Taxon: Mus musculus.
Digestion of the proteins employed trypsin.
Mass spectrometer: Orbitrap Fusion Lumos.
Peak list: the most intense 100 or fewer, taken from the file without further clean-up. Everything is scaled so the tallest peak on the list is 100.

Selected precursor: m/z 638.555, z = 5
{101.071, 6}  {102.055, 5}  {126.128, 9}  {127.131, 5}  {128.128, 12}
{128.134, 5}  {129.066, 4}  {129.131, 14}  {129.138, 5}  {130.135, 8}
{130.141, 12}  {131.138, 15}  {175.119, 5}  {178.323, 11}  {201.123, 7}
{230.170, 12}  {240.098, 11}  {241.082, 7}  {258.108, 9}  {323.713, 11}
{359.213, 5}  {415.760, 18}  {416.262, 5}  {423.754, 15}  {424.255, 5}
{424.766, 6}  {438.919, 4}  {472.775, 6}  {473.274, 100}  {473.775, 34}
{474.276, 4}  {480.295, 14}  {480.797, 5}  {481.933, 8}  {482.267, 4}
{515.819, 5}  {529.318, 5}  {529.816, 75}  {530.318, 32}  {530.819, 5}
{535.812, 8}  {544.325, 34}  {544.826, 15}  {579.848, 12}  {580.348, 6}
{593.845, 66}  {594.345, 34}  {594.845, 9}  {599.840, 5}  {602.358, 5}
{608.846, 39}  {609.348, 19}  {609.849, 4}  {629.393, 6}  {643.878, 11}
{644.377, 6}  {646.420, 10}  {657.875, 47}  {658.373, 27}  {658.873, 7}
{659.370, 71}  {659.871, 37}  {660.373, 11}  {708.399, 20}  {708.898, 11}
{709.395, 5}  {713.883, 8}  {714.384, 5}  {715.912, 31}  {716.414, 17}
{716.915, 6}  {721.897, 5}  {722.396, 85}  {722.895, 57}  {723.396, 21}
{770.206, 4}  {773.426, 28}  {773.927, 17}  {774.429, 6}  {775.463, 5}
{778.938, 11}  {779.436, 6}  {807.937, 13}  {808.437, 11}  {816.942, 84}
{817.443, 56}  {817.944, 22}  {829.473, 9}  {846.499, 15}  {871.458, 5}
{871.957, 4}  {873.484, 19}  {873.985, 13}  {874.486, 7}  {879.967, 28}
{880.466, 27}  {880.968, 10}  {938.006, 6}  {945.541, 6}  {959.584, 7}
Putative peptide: (+229.16)-ENK(+229.16)N(+0.98)LQQEISDLTEQIAEGGK(+229.16)R
Conf.: good
Other candidates: none
Modified residues: a TMT 6/10/11-plex tag on the N-terminus, a TMT 6/10/11-plex tag on K3, deamidation on N4 and a TMT 6/10/11-plex tag on K21
Elemental formula: C127[13C]12H233N34[15N]3O47
Calculated mass: 3187.7293 Da
Explained intensity: 92%
Observed mass: 3187.739 Da
Assignments: 175.12 -> y1+; 646.42 -> y4+; 323.71 -> y4++; 775.46 -> y5+; 846.50 -> y6+; 423.75 -> y6++; 959.58 -> y7+; 480.30 -> y7++; 544.33 -> y8++; 608.85 -> y9++; 659.37 -> y10++; 715.91 -> y11++; 773.43 -> y12++; 816.94 -> y13++; 873.48 -> y14++; 938.01 -> y15++; 359.21 -> b1+; 415.76 -> b3++; 945.54 -> b4+; 473.27 -> b4++; 529.82 -> b5++; 593.85 -> b6++; 657.88 -> b7++; 722.40 -> b8++; 778.94 -> b9++; 879.97 -> b11++; 629.39 -> y4-NH3+; 829.47 -> y6-NH3+; 535.81 -> y8-NH3++; 599.84 -> y9-H2O++; 807.94 -> y13-H2O++; 713.88 -> b8-NH3++; 871.46 -> b11-NH3++; 201.12 -> internal-IS; 240.10 -> internal-QE-H2O; 258.11 -> internal-QE; 101.07 -> imm Q; 102.06 -> imm E; 230.17 -> tag ion; 126.13 -> tag reporter; 127.13 -> tag reporter; 128.13 -> tag reporter; 128.13 -> tag reporter; 129.13 -> tag reporter; 129.14 -> tag reporter; 130.14 -> tag reporter; 130.14 -> tag reporter; 131.14 -> tag reporter; 416.26 -> b3++ iso1; 424.26 -> y6++ iso1; 473.78 -> b4++ iso1; 474.28 -> b4++ iso2; 480.80 -> y7++ iso1; 530.32 -> b5++ iso1; 530.82 -> b5++ iso2; 544.83 -> y8++ iso1; 594.35 -> b6++ iso1; 594.85 -> b6++ iso2; 609.35 -> y9++ iso1; 609.85 -> y9++ iso2; 658.37 -> b7++ iso1; 658.87 -> b7++ iso2; 659.87 -> y10++ iso1; 660.37 -> y10++ iso2; 714.38 -> b8-NH3++ iso1; 716.41 -> y11++ iso1; 716.92 -> y11++ iso2; 722.90 -> b8++ iso1; 723.40 -> b8++ iso2; 773.93 -> y12++ iso1; 774.43 -> y12++ iso2; 779.44 -> b9++ iso1; 808.44 -> y13-H2O++ iso1; 817.44 -> y13++ iso1; 817.94 -> y13++ iso2; 871.96 -> b11-NH3++ iso1; 873.99 -> y14++ iso1; 874.49 -> y14++ iso2; 880.47 -> b11++ iso1; 880.97 -> b11++ iso2